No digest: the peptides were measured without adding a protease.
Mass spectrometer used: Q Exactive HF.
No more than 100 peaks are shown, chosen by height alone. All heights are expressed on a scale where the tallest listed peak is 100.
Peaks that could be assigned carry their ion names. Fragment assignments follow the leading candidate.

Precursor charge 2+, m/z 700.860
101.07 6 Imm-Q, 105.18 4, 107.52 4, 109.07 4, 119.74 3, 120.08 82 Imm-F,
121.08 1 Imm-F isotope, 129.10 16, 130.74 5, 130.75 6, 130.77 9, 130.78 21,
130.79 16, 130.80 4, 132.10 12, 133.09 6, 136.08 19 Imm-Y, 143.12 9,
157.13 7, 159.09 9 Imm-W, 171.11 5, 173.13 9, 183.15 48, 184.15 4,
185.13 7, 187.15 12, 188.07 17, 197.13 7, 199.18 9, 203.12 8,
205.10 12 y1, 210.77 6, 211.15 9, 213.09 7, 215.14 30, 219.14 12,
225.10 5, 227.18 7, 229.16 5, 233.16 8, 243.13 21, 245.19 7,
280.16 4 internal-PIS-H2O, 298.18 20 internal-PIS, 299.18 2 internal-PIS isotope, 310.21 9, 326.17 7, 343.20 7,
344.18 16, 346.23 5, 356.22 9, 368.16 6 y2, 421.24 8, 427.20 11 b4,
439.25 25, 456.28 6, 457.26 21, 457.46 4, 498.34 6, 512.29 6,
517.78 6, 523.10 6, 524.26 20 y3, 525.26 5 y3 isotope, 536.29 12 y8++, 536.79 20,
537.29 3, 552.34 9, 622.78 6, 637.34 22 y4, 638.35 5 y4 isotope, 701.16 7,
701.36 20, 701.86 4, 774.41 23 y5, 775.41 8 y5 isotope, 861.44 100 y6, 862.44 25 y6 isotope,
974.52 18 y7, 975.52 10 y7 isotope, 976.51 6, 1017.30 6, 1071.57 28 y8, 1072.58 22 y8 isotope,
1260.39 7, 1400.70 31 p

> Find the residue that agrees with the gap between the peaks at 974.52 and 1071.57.
The gap equals 97.05 and corresponds to proline (P), which has a residue mass of 97.05.

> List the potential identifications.
[-17.0265]-QAFPISHIRYW - 0.99